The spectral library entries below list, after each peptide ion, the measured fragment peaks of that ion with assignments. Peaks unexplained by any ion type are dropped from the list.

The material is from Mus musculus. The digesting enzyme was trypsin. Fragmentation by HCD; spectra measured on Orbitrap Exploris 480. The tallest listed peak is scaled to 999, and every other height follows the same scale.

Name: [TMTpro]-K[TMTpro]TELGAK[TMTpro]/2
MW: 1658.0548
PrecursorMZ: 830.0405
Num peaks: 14
305.22 650 intact tag
451.32 999 y_1
579.38 588 y_3
692.47 336 y_4
737.52 967 b_1
821.04 188 prec-18(2+)
821.51 237 y_5
838.57 286 b_2
922.56 533 y_6
967.62 804 b_3
1052.71 181 a_4
1080.70 757 b_4
1137.72 361 b_5
1208.76 352 b_6
Certainty: 98%

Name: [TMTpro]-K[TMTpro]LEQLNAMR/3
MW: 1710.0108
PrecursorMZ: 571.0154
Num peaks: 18
158.09 242 y_1-17
175.12 999 y_1
305.22 408 intact tag
306.16 132 y_2
369.26 360 b_1(2+)
377.20 162 y_3
425.81 138 b_2(2+)
474.21 133 y_4-17
490.33 483 b_3(2+)
491.24 145 y_4
554.36 566 b_4(2+)
604.33 168 y_5
610.90 284 b_5(2+)
667.92 458 b_6(2+)
703.44 169 b_7(2+)
732.39 478 y_6
861.43 228 y_7
974.51 423 y_8
Certainty: 99%

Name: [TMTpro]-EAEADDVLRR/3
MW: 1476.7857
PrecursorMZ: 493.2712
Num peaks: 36
157.11 56 y_1-18
158.09 73 y_1-17
173.09 71 int AE-28
175.12 999 y_1
187.07 86 int AD
201.09 98 int AE
272.19 783 y_4(2+)
305.22 101 intact tag
314.20 95 y_2-17
321.19 53 y_5-17(2+)
329.71 626 y_5(2+)
369.26 51 int VLR
387.22 59 y_6(2+)
422.74 296 y_7(2+)
427.28 287 y_3-17
434.26 316 b_1
444.31 86 y_3
484.29 55 int DVLR
505.30 408 b_2
522.78 194 y_9(2+)
526.35 196 y_4-17
543.38 182 y_4
606.35 116 a_3
634.34 468 b_3
641.38 230 y_5-17
652.35 55 b_9(2+)
658.40 211 y_5
705.38 78 b_4
756.41 209 y_6-17
773.43 59 y_6
820.41 147 b_5
827.44 244 y_7-17
935.43 192 b_6
956.49 116 y_8-17
1027.52 207 y_9-17
1044.55 73 y_9
Certainty: 99%

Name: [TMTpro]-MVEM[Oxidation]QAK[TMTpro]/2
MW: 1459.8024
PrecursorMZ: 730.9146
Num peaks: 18
305.22 208 intact tag
408.26 85 a_1
436.26 355 b_1
451.32 211 y_1
507.33 71 a_2
522.36 185 y_2
535.33 203 b_2
636.38 91 a_3
650.42 137 y_3
664.37 260 b_3
698.91 999 prec-64(2+)
733.46 196 y_4-64
747.41 101 b_4-64
862.50 113 y_5-64
875.47 91 b_5-64
939.47 61 b_5
946.51 90 b_6-64
961.57 86 y_6-64
Certainty: 99%